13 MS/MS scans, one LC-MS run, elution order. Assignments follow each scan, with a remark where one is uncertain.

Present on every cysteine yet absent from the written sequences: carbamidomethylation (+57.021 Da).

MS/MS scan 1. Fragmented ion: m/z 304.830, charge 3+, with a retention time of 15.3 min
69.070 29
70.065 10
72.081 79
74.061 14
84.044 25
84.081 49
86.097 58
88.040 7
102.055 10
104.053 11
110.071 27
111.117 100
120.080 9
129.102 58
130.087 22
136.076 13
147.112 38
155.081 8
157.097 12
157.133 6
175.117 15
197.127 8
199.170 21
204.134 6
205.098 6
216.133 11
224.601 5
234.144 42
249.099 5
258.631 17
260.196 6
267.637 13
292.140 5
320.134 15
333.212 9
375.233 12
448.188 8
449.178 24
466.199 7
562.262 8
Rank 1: EAHEIVSK
Match confidence: fairly confident
Elemental formula: C39H65N11O14 | Theoretical neutral mass: 911.4712 Da | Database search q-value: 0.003 | Stretches of unproven order: E1-I5
Peak identities: 72.081 Imm-V | 74.061 y1++ | 84.044 Imm-E-H2O | 84.081 Imm-K-NH3 | 86.097 Imm-L/I | 102.055 a1+ | 110.071 Imm-H | 129.102 y1-H2O+ | 130.087 y1-NH3+ | 147.112 y1+ | 216.133 y2-H2O+ | 234.144 y2+ | 320.134 b3-H2O+ | 333.212 y3+ | 449.178 b4-H2O+ | 562.262 b5-H2O+

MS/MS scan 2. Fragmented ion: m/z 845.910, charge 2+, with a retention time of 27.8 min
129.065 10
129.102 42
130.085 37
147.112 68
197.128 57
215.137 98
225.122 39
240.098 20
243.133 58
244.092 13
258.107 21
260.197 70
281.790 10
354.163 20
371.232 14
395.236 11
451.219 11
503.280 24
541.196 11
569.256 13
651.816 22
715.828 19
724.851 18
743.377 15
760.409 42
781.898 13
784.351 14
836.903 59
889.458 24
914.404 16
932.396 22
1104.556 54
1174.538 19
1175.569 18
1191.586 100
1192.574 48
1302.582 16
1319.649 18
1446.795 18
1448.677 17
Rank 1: ELEQSNTEKENEIK
Match confidence: confident
Elemental formula: C69H115N19O30 | Theoretical neutral mass: 1689.8057 Da | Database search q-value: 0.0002 | Stretches of unproven order: E1-L2, N6-T7, K9-E10
Peak identities: 129.102 y1-H2O+ | 130.085 y1-NH3+ | 147.112 y1+ | 215.137 a2+ | 225.122 b2-H2O+ | 240.098 EQ-H2O internal | 243.133 b2+ | 244.092 EN internal | 258.107 EQ internal | 260.197 y2+ | 354.163 b3-H2O+ | 371.232 y3-H2O+ | 503.280 y4+ | 569.256 b5-H2O+ | 651.816 y11-NH3++ | 715.828 y12-H2O++ | 724.851 y12++ | 760.409 y6+ | 784.351 b7-H2O+ | 836.903 precursor-H2O++ | 889.458 y7+ | 1104.556 y9+ | 1174.538 y10-NH3+ | 1191.586 y10+ | 1302.582 b11+ | 1319.649 y11+ | 1448.677 y12+

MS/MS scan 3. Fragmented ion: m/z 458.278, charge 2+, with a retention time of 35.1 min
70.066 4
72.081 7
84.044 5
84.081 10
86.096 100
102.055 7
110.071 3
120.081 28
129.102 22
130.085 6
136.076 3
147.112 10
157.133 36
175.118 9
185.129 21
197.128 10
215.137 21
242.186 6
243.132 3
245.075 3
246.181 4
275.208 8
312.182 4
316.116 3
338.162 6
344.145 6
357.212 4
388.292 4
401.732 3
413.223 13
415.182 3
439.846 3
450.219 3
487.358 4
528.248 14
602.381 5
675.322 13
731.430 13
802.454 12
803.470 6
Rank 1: LAEDVLKK
Match confidence: confident
Elemental formula: C41H74N10O13 | Theoretical neutral mass: 914.5437 Da | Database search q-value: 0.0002 | Stretches of unproven order: none
Peak identities: 72.081 Imm-V | 84.044 Imm-E-H2O | 84.081 Imm-K-NH3 | 86.096 Imm-L/I | 102.055 Imm-E | 129.102 y1-H2O+ | 130.085 y1-NH3+ | 147.112 y1+ | 157.133 a2+ | 185.129 b2+ | 242.186 LK internal | 245.075 ED internal | 275.208 y2+ | 316.116 AED internal | 344.145 EDV internal | 357.212 y6-H2O++ | 388.292 y3+ | 401.732 y7++ | 415.182 AEDV internal | 487.358 y4+ | 602.381 y5+ | 731.430 y6+ | 802.454 y7+

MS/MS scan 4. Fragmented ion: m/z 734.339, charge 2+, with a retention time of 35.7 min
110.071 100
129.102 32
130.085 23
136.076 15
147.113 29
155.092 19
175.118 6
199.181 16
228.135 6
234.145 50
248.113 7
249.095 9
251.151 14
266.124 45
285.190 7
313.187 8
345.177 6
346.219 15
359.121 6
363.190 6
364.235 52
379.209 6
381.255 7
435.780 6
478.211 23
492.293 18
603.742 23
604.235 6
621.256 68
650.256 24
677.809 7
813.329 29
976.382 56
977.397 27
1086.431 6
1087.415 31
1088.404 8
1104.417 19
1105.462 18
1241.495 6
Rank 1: LLHQYYGDDESK
Match confidence: confident
Elemental formula: C65H94N16O23 | Theoretical neutral mass: 1466.6678 Da | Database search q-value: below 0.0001 | Stretches of unproven order: G7-D8
Peak identities: 110.071 Imm-H | 129.102 y1-H2O+ | 130.085 y1-NH3+ | 136.076 Imm-Y | 147.113 y1+ | 199.181 a2+ | 234.145 y2+ | 251.151 LH internal | 266.124 HQ internal | 345.177 y3-H2O+ | 346.219 b3-H2O+ | 363.190 y3+ | 364.235 b3+ | 379.209 LHQ internal | 478.211 y4+ | 492.293 b4+ | 621.256 y10++ | 650.256 y6+ | 677.809 y11++ | 813.329 y7+ | 976.382 y8+ | 1086.431 y9-H2O+ | 1087.415 y9-NH3+ | 1241.495 y10+

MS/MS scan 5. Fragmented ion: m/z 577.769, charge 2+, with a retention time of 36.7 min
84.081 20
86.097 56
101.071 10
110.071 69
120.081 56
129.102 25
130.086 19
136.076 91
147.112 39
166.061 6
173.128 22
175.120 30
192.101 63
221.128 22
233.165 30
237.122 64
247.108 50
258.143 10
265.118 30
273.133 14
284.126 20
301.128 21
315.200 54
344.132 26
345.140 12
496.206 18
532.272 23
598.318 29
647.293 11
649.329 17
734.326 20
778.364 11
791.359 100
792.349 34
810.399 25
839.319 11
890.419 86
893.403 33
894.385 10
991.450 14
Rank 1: YTVGSDEVER
Match confidence: confident
Elemental formula: C48H75N13O20 | Theoretical neutral mass: 1153.5251 Da | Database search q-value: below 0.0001 | Stretches of unproven order: E7-E9
Peak identities: 136.076 Imm-Y | 175.120 y1+ | 237.122 a2+ | 247.108 b2-H2O+ | 258.143 TVG internal | 265.118 b2+ | 532.272 y4+ | 647.293 y5+ | 734.326 y6+ | 791.359 y7+ | 890.419 y8+ | 991.450 y9+

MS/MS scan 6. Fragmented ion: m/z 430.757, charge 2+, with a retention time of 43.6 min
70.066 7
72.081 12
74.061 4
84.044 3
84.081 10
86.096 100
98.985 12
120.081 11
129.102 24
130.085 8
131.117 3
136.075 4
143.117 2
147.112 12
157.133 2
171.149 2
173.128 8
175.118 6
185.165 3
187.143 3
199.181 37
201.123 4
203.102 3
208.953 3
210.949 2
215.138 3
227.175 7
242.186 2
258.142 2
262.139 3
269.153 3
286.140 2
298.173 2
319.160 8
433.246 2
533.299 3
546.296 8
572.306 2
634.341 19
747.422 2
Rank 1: LITTIGDK
Match confidence: fairly confident
Elemental formula: C38H69N9O13 | Theoretical neutral mass: 859.5015 Da | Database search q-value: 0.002 | Stretches of unproven order: T3-I5
Peak identities: 74.061 Imm-T | 84.081 Imm-K-NH3 | 86.096 Imm-L/I | 129.102 y1-H2O+ | 130.085 y1-NH3+ | 147.112 y1+ | 187.143 IT-CO internal | 199.181 a2+ | 203.102 TT internal | 215.138 IT internal | 227.175 b2+ | 258.142 y5-H2O++ | 262.139 y2+ | 286.140 IGD internal | 319.160 y3+ | 634.341 y6+ | 747.422 y7+

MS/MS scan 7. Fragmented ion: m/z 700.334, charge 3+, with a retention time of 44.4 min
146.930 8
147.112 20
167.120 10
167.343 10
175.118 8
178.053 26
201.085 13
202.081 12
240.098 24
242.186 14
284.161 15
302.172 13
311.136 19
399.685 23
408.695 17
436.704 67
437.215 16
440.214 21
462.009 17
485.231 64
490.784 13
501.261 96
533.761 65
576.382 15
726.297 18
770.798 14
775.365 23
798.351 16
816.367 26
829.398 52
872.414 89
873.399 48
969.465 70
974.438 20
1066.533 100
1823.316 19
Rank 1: STISSIDNSQPPPPSNTNDK
Match confidence: fairly confident
Elemental formula: C86H139N25O36 | Theoretical neutral mass: 2097.9815 Da | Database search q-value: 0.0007 | Stretches of unproven order: S1-I3, S4-Q10, P14-D19
Peak identities: 147.112 y1+ | 202.081 NS internal | 284.161 b3-H2O+ | 302.172 b3+ | 436.704 y8++ | 485.231 y9++ | 533.761 y10++ | 775.365 y7+ | 872.414 y8+ | 969.465 y9+ | 1066.533 y10+

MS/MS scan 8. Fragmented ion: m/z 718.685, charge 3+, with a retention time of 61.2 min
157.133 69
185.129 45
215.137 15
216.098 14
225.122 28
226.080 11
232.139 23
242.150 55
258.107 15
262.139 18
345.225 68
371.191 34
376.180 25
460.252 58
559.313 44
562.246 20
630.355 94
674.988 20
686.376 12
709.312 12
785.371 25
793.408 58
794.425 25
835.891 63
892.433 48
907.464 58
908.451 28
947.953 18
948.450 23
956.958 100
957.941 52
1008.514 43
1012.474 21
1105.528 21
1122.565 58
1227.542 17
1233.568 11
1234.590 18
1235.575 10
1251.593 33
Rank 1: IQEITSVRPYSGNFGENDK
Match confidence: confident
Elemental formula: C93H144N26O33 | Theoretical neutral mass: 2153.0389 Da | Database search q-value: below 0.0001 | Stretches of unproven order: I1-Q2, S6-R8, P9-N13, G15-E16, D18-K19
Peak identities: 225.122 b2-NH3+ | 242.150 b2+ | 262.139 y2+ | 371.191 b3+ | 376.180 y3+ | 562.246 y5+ | 709.312 y6+ | 785.371 y14++ | 835.891 y15++ | 892.433 y16++ | 947.953 y17-H2O++ | 948.450 y17-NH3++ | 956.958 y17++ | 1012.474 y18-NH3++ | 1227.542 y11+

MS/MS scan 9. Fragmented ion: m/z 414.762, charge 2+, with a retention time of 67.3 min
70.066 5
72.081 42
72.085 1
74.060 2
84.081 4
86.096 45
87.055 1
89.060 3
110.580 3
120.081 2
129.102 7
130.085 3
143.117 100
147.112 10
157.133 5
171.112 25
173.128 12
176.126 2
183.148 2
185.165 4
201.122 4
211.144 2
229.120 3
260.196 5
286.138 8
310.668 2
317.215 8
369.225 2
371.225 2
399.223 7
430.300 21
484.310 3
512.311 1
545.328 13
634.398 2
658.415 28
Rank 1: IGEVLGIK
Match confidence: leaning
Peak identities: 72.081 Imm-V | 84.081 Imm-K-NH3 | 86.096 Imm-L/I | 129.102 y1-H2O+ | 130.085 y1-NH3+ | 143.117 a2+ | 147.112 y1+ | 171.112 b2+ | 201.122 EV-CO internal | 229.120 EV internal | 260.196 y2+ | 286.138 GEV internal | 317.215 y3+ | 371.225 a4+ | 399.223 b4+ | 430.300 y4+ | 484.310 a5+ | 512.311 b5+ | 658.415 y6+

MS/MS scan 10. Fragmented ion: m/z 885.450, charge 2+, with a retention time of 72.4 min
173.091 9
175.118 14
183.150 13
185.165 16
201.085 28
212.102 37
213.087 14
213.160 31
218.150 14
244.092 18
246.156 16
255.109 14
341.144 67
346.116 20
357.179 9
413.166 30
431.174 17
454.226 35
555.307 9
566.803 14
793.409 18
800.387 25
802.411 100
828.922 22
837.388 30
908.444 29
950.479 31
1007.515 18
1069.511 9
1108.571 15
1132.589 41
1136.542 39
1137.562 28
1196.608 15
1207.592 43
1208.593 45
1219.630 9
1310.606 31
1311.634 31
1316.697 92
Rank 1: IPNEPSPGYNIEQLAK
Match confidence: fairly confident
Elemental formula: C79H124N20O26 | Theoretical neutral mass: 1768.8996 Da | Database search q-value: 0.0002 | Stretches of unproven order: P2-E4, P7-N10, I11-E12, Q13-L14, A15-K16
Peak identities: 183.150 a2+ | 218.150 y2+ | 341.144 PNE internal | 357.179 NIE internal | 454.226 b4+ | 566.803 y10++ | 828.922 y15++ | 1069.511 b10+ | 1132.589 y10+ | 1219.630 y11+ | 1311.634 b12+ | 1316.697 y12+

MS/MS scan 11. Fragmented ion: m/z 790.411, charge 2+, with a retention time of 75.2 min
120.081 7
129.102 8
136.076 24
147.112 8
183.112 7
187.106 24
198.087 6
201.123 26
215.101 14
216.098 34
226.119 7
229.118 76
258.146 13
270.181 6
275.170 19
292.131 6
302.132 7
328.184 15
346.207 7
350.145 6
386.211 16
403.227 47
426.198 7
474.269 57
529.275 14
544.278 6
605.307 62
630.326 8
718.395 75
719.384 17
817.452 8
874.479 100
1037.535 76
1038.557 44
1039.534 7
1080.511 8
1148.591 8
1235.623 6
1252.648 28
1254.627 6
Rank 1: IDVSQYGVIMAGAQK
Match confidence: confident
Elemental formula: C69H114N18O22S | Theoretical neutral mass: 1578.8076 Da | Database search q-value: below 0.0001 | Stretches of unproven order: I1-D2, S4-Q5
Peak identities: 129.102 y1-H2O+ | 136.076 Imm-Y | 147.112 y1+ | 187.106 VS internal | 198.087 SQ-H2O internal | 201.123 a2+ | 215.101 DV internal | 216.098 SQ internal | 229.118 b2+ | 258.146 y2-NH3+ | 270.181 GVI internal | 275.170 y2+ | 292.131 QY internal | 302.132 DVS internal | 328.184 b3+ | 346.207 y3+ | 386.211 y4-NH3+ | 403.227 y4+ | 474.269 y5+ | 605.307 y6+ | 718.395 y7+ | 817.452 y8+ | 874.479 y9+ | 1037.535 y10+ | 1148.591 y11-NH3+ | 1235.623 y12-NH3+ | 1252.648 y12+

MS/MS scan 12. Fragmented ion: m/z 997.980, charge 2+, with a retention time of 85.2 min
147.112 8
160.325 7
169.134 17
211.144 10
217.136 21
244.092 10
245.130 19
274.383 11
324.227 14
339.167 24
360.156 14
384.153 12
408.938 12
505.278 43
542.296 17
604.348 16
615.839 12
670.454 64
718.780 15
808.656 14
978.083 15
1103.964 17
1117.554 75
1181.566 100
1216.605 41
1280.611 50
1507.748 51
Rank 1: IMDQGGLVSDDIM[Oxidation]VNMIK
Match confidence: fairly confident
Elemental formula: C83H143N21O29S3 | Theoretical neutral mass: 1993.9523 Da | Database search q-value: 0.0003 | Stretches of unproven order: I1-M2, G5-L7, S9-M13, N15-I17
Peak identities: 147.112 y1+ | 217.136 a2+ | 244.092 DQ internal | 245.130 b2+ | 360.156 b3+ | 505.278 y4+ | 604.348 y5+ | 1117.554 y10-CH4SO+ | 1181.566 y10+ | 1280.611 y11+ | 1507.748 y14+

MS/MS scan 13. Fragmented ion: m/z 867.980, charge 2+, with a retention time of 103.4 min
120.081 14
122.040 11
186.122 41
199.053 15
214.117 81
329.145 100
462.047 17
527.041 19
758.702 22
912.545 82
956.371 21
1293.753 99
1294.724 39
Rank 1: NVDIPNGIPLVVELDK
Match confidence: fairly confident
Elemental formula: C78H131N19O25 | Theoretical neutral mass: 1733.9564 Da | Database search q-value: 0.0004 | Stretches of unproven order: N1-V2, P5-I8, P9-K16
Peak identities: 186.122 a2+ | 214.117 b2+ | 329.145 b3+ | 912.545 y8+ | 1293.753 y12+

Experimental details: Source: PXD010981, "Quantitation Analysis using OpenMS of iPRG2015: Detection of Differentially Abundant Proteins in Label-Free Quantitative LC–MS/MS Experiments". Taxon: Saccharomyces cerevisiae. Yeast tryptic digest (200 ng) spiked with six protein digests; reduced, iodoacetamide-alkylated, trypsin digested; 110 min C18 nanoLC gradient on Easy-nLC 1000; Q Exactive DDA top-10 HCD, profile mode. Cleaved with trypsin. Peptides were fragmented with HCD and the spectra were recorded on Q Exactive.